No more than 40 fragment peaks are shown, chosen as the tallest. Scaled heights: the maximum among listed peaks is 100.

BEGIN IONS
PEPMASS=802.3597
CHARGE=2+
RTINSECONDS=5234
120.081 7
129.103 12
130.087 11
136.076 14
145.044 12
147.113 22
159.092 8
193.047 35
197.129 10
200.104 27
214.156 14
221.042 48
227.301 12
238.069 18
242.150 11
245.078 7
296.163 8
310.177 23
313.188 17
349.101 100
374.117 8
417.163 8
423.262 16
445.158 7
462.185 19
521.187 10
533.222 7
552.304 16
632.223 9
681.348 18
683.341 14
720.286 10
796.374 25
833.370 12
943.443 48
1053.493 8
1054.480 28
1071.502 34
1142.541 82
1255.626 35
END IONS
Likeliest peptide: C[+45.9877]AQLAQFDEELYK (near certain, 99%)
Mods: methylthio (MMTS) blocking on C1; Formula: C70H106N16O23S2; Theoretical neutral mass: 1602.7058 Da; Cleavages seen: 11 of 12; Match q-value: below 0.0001; Observed mass: 1602.705 Da
Assigned peaks: [(349.101, "b3+"), (1142.541, "y9+"), (221.042, "b2+"), (943.443, "y7+"), (193.047, "a2+"), (1255.626, "y10+"), (1071.502, "y8+"), (1054.480, "y8-NH3+"), (200.104, "internal AQ"), (796.374, "y6+"), (310.177, "y2+"), (147.113, "y1+"), (462.185, "b4+"), (681.348, "y5+"), (313.188, "internal AQL"), (423.262, "y3+"), (552.304, "y4+"), (136.076, "Y immonium"), (683.341, "y11-H2O++"), (214.156, "internal QL-CO"), (129.103, "y1-H2O+"), (130.087, "y1-NH3+"), (242.150, "internal QL"), (521.187, "internal FDEE"), (1053.493, "y8-H2O+"), (445.158, "b4-NH3+"), (120.081, "F immonium"), (533.222, "b5+"), (245.078, "internal DE")]

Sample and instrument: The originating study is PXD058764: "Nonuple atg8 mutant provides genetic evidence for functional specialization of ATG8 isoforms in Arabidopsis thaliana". Sample species: Arabidopsis thaliana. Sample details: strain: Col-0; material: seedlings, 7-day-old; extract: streptavidin pull-down of biotinylated proteins, on-bead trypsin digest. The enzyme used for digestion was trypsin. For these measurements the instrument was Orbitrap Exploris 480 and fragmentation was done by HCD.